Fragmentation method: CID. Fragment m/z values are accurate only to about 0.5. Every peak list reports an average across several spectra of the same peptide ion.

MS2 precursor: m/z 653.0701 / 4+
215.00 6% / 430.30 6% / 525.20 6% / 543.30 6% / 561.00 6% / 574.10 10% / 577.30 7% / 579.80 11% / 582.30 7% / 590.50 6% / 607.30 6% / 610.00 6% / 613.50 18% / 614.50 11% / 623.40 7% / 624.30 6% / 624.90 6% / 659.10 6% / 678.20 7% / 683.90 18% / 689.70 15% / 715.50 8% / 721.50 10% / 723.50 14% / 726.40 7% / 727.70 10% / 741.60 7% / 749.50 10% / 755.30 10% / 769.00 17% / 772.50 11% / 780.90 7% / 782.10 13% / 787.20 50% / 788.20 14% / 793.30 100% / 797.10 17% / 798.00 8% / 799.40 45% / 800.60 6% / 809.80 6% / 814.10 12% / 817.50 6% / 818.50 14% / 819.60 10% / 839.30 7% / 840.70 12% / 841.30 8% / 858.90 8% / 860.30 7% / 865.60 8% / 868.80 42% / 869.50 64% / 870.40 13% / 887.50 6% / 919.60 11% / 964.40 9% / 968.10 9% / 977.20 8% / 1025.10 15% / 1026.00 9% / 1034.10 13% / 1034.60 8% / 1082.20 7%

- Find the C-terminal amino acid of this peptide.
  Lysine, symbol K.

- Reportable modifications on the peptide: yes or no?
  Reportable modification: yes; oxidation on M11 and carbamidomethylation on C15.

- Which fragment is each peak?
  726.40 y6
839.30 y7 +L
623.40 y10++ +VC(cam)F
659.10 y11++ +A
797.10 y13++ +M(ox)E
840.70 y14++ +S
868.80 y15++ +G
579.80 y15+++
919.60 y16++ +T
613.50 y16+++
977.20 y17++ +D
1034.10 y18++ +N
689.70 y18+++
727.70 y19+++ +L
799.40 y21+++ +NT
215.00 b2 +TI
430.30 b4 +NT
543.30 b5 +L
772.50 b7 +ND
968.10 y17-H2O++
1025.10 y18-H2O++
793.30 y21-H2O+++
723.50 y12++ or b14-H2O++
755.30 b7-NH3 or y20-H2O+++

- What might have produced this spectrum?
  TINTLNDTGSM(ox)EAVC(cam)FLTELHVK
Confidence: firm

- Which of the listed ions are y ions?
  y6, y7, y10, y11, y13, y14, y15, y16, y17, y18, y19 and y21.

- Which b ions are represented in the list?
  b2, b4, b5 and b7.